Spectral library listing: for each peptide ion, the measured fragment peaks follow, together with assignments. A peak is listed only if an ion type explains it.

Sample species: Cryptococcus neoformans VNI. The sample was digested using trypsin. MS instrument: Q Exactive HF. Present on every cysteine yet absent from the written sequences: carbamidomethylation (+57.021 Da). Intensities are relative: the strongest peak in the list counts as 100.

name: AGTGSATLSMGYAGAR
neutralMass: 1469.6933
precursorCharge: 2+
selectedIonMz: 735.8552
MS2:
> [74.061,18] immonium T
> [86.097,15] immonium L/I
> [159.077,14] internal-GT
> [173.129,23] internal-LS-CO
> [175.119,38] y1+
> [201.124,41] internal-LS
> [202.119,8] a3+
> [230.114,20] b3+
> [269.124,34] b4-H2O+
> [287.135,14] b4+
> [303.177,44] y3+
> [356.156,51] b5-H2O+
> [374.168,28] b5+
> [374.215,44] y4+
> [427.194,85] b6-H2O+
> [445.204,21] b6+
> [528.241,60] b7-H2O+
> [537.279,22] y5+
> [546.252,14] b7+
> [594.299,100] y6+
> [631.341,8] a8+
> [641.325,52] b8-H2O+
> [659.337,17] b8+
> [725.340,42] y7+
> [726.849,17] parent-H2O++
> [727.345,24] parent-NH3++
> [812.371,73] y8+
> [925.454,16] y9+
END
Certainty: 99%

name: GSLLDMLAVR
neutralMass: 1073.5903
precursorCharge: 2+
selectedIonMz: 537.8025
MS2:
> [72.081,10] immonium V
> [86.097,100] immonium L/I
> [145.061,5] b2+
> [175.119,8] y1+
> [240.134,47] b3-H2O+
> [258.145,26] b3+
> [274.187,5] y2+
> [342.201,4] internal-LLD
> [343.233,5] a4+
> [345.224,12] y3+
> [371.229,3] b4+
> [458.307,10] y4+
> [589.348,14] y5+
> [704.375,36] y6+
> [817.458,12] y7+
END
Certainty: 99%

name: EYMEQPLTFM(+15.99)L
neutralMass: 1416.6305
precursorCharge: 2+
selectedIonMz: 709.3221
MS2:
> [70.066,21] immonium P
> [74.061,10] immonium T
> [84.045,3] immonium E-H2O
> [86.097,100] immonium L/I
> [101.071,7] immonium Q
> [102.055,5] a1+
> [104.053,24] immonium M
> [120.081,26] immonium F
> [132.102,5] y1+
> [136.076,7] immonium Y
> [215.139,12] y2-CH4SO+
> [226.117,3] internal-QP
> [240.097,4] internal-EQ-H2O
> [258.108,6] internal-EQ
> [261.090,15] internal-ME
> [265.118,10] a2+
> [279.137,39] y2+
> [293.112,19] b2+
> [295.111,11] internal-YM
> [389.147,10] internal-MEQ
> [396.157,5] a3+
> [406.142,18] b3-H2O+
> [424.153,5] b3+
> [426.206,17] y3+
> [527.253,8] y4+
> [535.186,7] b4-H2O+
> [606.293,4] internal-PLTFM(+15.99)
> [737.389,23] y6+
END
Certainty: 99%

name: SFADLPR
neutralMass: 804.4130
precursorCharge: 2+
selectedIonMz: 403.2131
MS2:
> [60.045,4] a1+
> [70.066,6] immonium P
> [86.097,26] immonium L/I
> [88.040,1] immonium D
> [120.081,15] immonium F
> [175.119,5] y1+
> [187.071,2] internal-AD
> [207.113,100] a2+
> [235.107,16] b2+
> [255.145,4] y2-NH3+
> [272.171,6] y2+
> [359.697,2] y6++
> [385.255,11] y3+
> [394.207,1] parent-H2O++
> [571.319,66] y5+
END
Certainty: 95%

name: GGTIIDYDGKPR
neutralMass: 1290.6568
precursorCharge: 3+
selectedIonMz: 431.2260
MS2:
> [74.061,17] immonium T
> [84.081,3] immonium K-NH3
> [86.097,100] immonium L/I
> [87.056,8] a2+
> [88.040,6] immonium D
> [115.051,10] b2+
> [136.076,21] immonium Y
> [175.119,4] y1+
> [186.124,6] internal-GK
> [187.144,29] internal-TI-CO
> [188.103,5] a3+
> [197.129,20] internal-TI-H2O
> [198.087,9] b3-H2O+
> [199.181,21] internal-II-CO
> [201.123,9] internal-ID-CO
> [215.139,8] internal-TI
> [216.098,19] b3+
> [226.155,5] internal-KP
> [227.175,7] internal-II
> [229.119,17] internal-ID
> [229.148,29] y4++
> [251.103,9] internal-DY-CO
> [272.172,33] y2+
> [279.098,5] internal-DY
> [283.177,64] internal-GKP
> [286.661,5] y5++
> [301.187,4] a4+
> [311.171,17] b4-H2O+
> [329.182,4] b4+
> [342.202,4] internal-IID
> [359.188,3] y6-H2O++
> [359.529,4] y9+++
> [368.193,36] y6++
> [400.266,3] y3+
> [424.255,3] b5-H2O+
> [425.222,19] parent-H2O+++
> [425.706,37] y7++
> [457.288,22] y4+
> [473.243,5] y8-H2O++
> [482.249,100] y8++
> [538.791,23] y9++
> [572.315,17] y5+
> [735.379,7] y6+
> [850.406,6] y7+
END
Certainty: 99%

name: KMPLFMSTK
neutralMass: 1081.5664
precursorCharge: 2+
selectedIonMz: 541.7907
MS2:
> [70.066,11] immonium P
> [74.061,3] immonium T
> [84.081,23] immonium K-NH3
> [86.097,22] immonium L/I
> [101.108,3] a1+
> [104.053,9] immonium M
> [120.081,32] immonium F
> [129.102,100] y1-H2O+
> [130.087,4] y1-NH3+
> [147.113,9] y1+
> [225.106,4] y4-NH3++
> [242.132,4] b2-H2O+
> [243.116,4] b2-NH3+
> [260.142,13] b2+
> [335.192,2] y3+
> [412.222,7] y7++
> [533.278,2] parent-NH3++
> [533.779,3] parent-NH3++ M+1
> [823.437,18] y7+
END
Certainty: 99%